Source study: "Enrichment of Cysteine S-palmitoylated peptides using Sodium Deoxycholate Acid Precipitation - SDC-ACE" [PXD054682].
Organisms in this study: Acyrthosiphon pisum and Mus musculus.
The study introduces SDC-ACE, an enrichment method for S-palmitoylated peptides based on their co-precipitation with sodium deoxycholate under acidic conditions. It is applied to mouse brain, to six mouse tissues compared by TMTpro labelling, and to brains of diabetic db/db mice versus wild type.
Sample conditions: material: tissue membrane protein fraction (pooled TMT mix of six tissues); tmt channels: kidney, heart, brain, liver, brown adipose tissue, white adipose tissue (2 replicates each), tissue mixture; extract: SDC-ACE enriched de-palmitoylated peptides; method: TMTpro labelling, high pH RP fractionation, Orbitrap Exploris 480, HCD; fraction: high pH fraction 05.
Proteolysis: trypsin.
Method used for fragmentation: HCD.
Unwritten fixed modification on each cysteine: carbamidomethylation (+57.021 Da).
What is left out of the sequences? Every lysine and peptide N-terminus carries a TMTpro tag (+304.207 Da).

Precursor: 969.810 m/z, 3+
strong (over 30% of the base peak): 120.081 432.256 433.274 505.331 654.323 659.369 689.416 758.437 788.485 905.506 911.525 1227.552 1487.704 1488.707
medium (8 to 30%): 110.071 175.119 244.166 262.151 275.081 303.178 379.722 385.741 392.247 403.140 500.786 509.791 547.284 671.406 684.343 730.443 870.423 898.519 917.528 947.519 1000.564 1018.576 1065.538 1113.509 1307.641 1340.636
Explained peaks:
175.12	y1
262.15	y2
432.26	y4
547.28	y5
684.34	y6
870.42	y7
1113.51	y9
1227.55	y10
1340.64	y11
1487.70	y12
433.27	b1
659.37	b3
758.44	b4
905.51	b5
1065.54	b6
1307.64	b8
730.44	a4
275.08	internal-CN
403.14	internal-CNQ
110.07	H immonium
120.08	F immonium
1488.71	y12+i
Best candidate: QPEVFCNQIFINNEWHDAVSR
Chance of being right: 0.99
Other possibilities: n/a
Modified residues: only the fixed ones
Chemical formula: C123[13C]7H192N34[15N]2O38S
Calculated mass: 2906.4095 Da
Cleavages seen: 16 of 20
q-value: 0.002
From protein: Aldehyde dehydrogenase, mitochondrial (Aldh2, P47738)
Position in protein: 33-53